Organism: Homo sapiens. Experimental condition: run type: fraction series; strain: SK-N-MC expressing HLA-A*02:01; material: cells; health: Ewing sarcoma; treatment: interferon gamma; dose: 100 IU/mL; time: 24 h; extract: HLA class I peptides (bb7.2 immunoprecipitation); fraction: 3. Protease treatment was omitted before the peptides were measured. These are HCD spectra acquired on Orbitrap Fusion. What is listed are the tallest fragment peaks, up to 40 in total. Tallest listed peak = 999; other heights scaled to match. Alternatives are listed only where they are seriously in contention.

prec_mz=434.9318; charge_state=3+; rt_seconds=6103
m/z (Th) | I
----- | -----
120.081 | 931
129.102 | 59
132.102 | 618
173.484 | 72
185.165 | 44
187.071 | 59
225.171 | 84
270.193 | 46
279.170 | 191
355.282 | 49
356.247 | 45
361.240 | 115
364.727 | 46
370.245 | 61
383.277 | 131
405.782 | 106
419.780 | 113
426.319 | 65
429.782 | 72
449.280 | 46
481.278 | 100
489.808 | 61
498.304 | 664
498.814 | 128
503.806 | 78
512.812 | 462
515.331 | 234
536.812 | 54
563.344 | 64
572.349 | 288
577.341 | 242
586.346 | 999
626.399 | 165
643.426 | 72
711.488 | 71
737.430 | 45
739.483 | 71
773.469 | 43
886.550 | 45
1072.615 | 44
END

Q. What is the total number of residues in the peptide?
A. It has 11 residues.

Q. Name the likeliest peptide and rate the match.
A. RLLDKLVGEFL
Confidence: firm

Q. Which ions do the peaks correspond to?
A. 120.081 immonium F; 132.102 y(1); 187.071 internal GE; 270.193 b(2); 279.170 y(2); 355.282 a(3); 361.240 b(6)-H2O++; 370.245 b(6)++; 383.277 b(3); 419.780 b(7)++; 481.278 b(4)-NH3; 498.304 b(4); 503.806 b(9)-H2O++; 512.812 b(9)++; 577.341 b(10)-H2O++; 586.346 b(10)++; 626.399 b(5); 711.488 a(6); 739.483 b(6)

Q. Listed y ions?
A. y1 and y2.

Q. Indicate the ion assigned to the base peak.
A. The ion b(10)++ gives the peak at m/z 586.346; it corresponds to the first 10 residues (RLLDKLVGEF), charge 2+.

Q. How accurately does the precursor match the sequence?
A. The theoretical m/z is 434.9309, which gives an error of +2.2 ppm.

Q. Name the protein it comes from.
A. Lysine--tRNA ligase (KARS1, Q15046), residues 442 to 452.